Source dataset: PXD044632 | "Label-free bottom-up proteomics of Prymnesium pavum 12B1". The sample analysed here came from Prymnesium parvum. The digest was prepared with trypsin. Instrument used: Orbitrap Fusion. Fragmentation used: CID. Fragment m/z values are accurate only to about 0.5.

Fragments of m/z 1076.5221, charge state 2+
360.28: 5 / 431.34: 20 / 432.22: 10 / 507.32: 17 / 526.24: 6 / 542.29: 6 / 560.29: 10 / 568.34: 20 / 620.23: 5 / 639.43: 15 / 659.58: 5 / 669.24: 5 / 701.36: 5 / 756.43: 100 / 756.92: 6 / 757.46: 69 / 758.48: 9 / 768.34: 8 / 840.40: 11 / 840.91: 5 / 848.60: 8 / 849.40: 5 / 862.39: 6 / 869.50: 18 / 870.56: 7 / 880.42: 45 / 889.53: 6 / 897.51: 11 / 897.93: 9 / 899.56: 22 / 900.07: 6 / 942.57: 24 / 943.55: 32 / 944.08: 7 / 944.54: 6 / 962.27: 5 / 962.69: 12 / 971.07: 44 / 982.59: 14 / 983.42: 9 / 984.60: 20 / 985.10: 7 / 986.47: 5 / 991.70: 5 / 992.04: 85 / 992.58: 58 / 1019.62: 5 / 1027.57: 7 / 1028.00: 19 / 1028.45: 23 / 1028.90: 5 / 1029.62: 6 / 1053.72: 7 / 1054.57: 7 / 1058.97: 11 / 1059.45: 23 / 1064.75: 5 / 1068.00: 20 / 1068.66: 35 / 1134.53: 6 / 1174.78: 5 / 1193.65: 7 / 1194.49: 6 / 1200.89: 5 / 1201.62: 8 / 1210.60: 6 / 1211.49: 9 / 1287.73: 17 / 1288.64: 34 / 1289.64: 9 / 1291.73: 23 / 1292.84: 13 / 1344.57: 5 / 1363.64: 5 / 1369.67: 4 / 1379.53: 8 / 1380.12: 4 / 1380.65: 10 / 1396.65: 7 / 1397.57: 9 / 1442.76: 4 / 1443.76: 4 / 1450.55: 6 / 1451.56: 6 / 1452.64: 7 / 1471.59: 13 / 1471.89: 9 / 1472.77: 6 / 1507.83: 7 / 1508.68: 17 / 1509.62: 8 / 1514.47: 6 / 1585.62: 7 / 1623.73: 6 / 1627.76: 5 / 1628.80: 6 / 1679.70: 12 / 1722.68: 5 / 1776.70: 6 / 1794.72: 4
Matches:
  VIFNGNGYSEEWPVEAGKR, 99%
Modifications: none | Molecular formula: C97H142N26O30 | Theoretical neutral mass: 2151.0385 Da | Precursor error: -4.1 ppm | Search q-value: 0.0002 | Residues the ladder does not order: V1-N6, G7-Y8, S9-E11, A16-R19
Peak identities:
756.43: y7
942.57: y8
431.34: y4
1287.73: y11
560.29: y5
1379.53: b12-17
848.60: b8-17
1193.65: b11-17
1396.65: b12
1507.83: y13
1194.49: b11-17 isotope
1210.60: b11
542.29: y5-18
659.58: y6
849.40: b8-17 isotope